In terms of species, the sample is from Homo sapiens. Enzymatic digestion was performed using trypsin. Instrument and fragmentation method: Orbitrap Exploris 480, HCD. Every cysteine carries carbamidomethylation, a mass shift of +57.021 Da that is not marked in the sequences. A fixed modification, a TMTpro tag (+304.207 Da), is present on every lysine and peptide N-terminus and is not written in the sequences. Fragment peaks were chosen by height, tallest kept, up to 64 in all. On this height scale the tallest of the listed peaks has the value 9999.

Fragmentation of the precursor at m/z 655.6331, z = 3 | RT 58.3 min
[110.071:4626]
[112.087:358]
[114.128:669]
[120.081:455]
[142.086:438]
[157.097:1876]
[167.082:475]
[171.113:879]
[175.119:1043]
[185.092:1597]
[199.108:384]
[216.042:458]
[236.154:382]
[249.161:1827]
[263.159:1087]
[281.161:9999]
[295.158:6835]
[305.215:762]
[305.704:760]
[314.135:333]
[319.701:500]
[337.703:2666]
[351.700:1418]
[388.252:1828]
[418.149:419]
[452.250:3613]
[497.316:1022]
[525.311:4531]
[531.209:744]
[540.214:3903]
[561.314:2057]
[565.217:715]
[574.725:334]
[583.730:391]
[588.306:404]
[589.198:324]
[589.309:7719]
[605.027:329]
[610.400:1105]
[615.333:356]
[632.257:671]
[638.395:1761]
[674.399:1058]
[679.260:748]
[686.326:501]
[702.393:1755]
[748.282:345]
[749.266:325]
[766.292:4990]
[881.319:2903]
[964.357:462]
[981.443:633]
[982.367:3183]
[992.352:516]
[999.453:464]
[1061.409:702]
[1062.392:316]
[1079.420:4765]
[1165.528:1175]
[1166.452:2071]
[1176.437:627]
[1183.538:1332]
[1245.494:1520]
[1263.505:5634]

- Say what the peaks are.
  - imm(H), 110.071
- imm(R-NH3), 112.087
- imm(F), 120.081
- int PS-CO, 157.097
- int PS-H2O, 167.082
- int PT-CO, 171.113
- y(1), 175.119
- int PS, 185.092
- int PT, 199.108
- imm(Y(ph)), 216.042
- b(2)^2+, 295.158
- whole tag, 305.215
- int PTD, 314.135
- b(3)^2+, 351.700
- y(2), 418.149
- b(1), 452.250
- b(2)-CH4SO, 525.311
- y(8)-H2O^2+, 531.209
- y(8)^2+, 540.214
- a(2), 561.314
- y(3), 565.217
- y(9)-H2O^2+, 574.725
- y(9)^2+, 583.730
- b(2), 589.309
- y(10)^2+, 632.257
- b(3)-CH4SO, 638.395
- a(3), 674.399
- y(4), 679.260
- b(3), 702.393
- y(5)-H2O, 748.282
- y(5)-NH3, 749.266
- y(5), 766.292
- y(6), 881.319
- y(7)-H2O, 964.357
- y(7), 982.367
- y(8)-H2O, 1061.409
- y(8)-NH3, 1062.392
- y(8), 1079.420
- y(9), 1166.452
- y(10)-H2O, 1245.494
- y(10), 1263.505

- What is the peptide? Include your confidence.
  M[+15.9949]HLPSPTDSNFY[+79.9663]R
Assignment confidence: 0.99
Alternative assignments: none found

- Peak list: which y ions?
  y1, y2, y3, y4, y5, y6, y7, y8, y9 and y10.

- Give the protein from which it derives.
  Epidermal growth factor receptor (EGFR, P00533), residues 987 to 999.

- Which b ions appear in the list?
  b1, b2 and b3.